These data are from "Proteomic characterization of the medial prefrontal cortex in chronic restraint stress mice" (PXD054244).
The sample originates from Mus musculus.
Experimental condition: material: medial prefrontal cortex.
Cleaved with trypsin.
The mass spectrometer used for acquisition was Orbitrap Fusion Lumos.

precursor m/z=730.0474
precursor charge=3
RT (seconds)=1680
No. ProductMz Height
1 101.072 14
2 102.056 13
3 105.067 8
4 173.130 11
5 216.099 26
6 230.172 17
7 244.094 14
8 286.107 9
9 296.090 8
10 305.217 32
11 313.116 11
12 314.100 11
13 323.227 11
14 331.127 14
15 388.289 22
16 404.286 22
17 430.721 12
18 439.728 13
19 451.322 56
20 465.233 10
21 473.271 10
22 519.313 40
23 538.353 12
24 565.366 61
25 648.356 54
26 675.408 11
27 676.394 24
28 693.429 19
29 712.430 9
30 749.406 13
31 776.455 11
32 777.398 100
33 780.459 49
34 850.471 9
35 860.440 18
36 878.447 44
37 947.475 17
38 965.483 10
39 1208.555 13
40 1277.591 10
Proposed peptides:
1. [TMTpro]-VDEETSQDSLSQNK[TMTpro] - very high
Modified residues: a TMTpro tag on the N-terminus and a TMTpro tag on K14
Elemental formula: C78[13C]14H152N20[15N]4O36
Calculated mass: 2187.1152 Da
Precursor error: +2.4 ppm
Bond coverage: 11 of 13
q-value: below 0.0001
From protein: Trimethylguanosine synthase (Tgs1, Q923W1)
Taxon: Mus musculus
Observed mass: 2187.120 Da
Identified fragments: 451.322 [y1]; 565.366 [y2]; 693.429 [y3]; 780.459 [y4]; 404.286 [b1]; 519.313 [b2]; 648.356 [b3]; 777.398 [b4]; 878.447 [b5]; 965.483 [b6]; 1208.555 [b8]; 676.394 [y3-NH3]; 860.440 [b5-H2O]; 947.475 [b6-H2O]; 1277.591 [b9-H2O]; 749.406 [a4]; 216.099 [SQ internal]; 244.094 [QD internal]; 313.116 [SQD-H2O internal]; 331.127 [SQD internal]; 101.072 [immonium Q]; 102.056 [immonium E]; 305.217 [whole tag]